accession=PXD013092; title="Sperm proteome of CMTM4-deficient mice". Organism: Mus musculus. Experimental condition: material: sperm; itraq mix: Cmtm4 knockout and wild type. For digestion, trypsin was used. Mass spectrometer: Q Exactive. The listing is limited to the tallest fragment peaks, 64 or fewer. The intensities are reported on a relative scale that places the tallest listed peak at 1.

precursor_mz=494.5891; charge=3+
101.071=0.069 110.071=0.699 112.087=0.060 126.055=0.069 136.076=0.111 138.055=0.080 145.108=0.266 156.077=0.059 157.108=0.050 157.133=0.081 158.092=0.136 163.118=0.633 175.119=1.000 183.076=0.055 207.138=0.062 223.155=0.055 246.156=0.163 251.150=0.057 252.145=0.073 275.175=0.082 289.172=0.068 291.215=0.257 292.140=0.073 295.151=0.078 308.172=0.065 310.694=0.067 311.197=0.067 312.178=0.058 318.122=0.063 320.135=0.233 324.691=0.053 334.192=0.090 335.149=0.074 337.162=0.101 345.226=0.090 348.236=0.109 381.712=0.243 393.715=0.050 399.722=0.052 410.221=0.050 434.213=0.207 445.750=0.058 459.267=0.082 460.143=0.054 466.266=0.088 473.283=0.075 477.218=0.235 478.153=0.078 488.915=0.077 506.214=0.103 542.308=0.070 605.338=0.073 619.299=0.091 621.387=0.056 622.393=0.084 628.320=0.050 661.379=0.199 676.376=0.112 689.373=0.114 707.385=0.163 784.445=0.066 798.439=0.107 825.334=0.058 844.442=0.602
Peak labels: y1 +R = 175.119, y2 +C(cam) = 335.149, y4 +GN = 506.214, y5 +L = 619.299, b2(2+) +(itraq4)-K(itraq4)C(cam) = 289.172, b3(2+) +A = 324.691, b4(2+) +N = 381.712, y1-H2O = 157.108, y1-NH3 = 158.092, y2-NH3 = 318.122, p-NH3(3+) = 488.915, Imm-R-NH3 = 112.087, tag ion = 145.108
Best match: (itraq4)-K(itraq4)C(cam)ANTLGNC(cam)R [confident]
Chemical formula: C53[13C]6H104N20[15N]2O18S2
Theoretical neutral mass: 1480.7482 Da
Error: -1.9 ppm
Share of listed intensity explained: 26%
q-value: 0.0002
Order not shown by the fragments: K1-C2, G7-N8